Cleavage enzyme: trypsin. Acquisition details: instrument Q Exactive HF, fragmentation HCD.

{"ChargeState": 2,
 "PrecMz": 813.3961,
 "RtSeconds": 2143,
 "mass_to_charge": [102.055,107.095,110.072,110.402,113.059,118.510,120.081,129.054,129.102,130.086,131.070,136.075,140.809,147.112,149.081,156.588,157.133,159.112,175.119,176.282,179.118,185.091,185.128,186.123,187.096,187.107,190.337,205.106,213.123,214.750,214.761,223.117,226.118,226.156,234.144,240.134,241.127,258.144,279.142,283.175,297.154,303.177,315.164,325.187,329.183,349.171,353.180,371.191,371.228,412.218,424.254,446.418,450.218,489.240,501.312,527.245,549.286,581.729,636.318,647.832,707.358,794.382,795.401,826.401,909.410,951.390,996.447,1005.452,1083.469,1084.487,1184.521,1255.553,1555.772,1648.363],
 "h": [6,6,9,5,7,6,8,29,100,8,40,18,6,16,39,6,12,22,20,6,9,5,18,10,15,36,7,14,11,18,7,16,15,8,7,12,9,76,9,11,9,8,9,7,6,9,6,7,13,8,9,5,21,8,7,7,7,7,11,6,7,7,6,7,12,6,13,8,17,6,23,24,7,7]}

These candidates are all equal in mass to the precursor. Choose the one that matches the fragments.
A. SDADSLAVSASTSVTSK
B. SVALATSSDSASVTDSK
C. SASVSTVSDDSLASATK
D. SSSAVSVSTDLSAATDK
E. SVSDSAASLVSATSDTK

Option: B; peptide: SVALATSSDSASVTDSK. b and y ions matched to peaks: 2 for A, 16 for B, 1 for C, 1 for D and 3 for E.

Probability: 99%
Identified fragments: 147.112 y1 | 234.144 y2 | 349.171 y3 | 450.218 y4 | 549.286 y5 | 636.318 y6 | 707.358 y7 | 794.382 y8 | 909.410 y9 | 996.447 y10 | 1083.469 y11 | 1184.521 y12 | 1255.553 y13 | 187.107 b2 | 258.144 b3 | 371.228 b4 | 129.102 y1-H2O | 130.086 y1-NH3 | 240.134 b3-H2O | 424.254 b5-H2O | 159.112 a2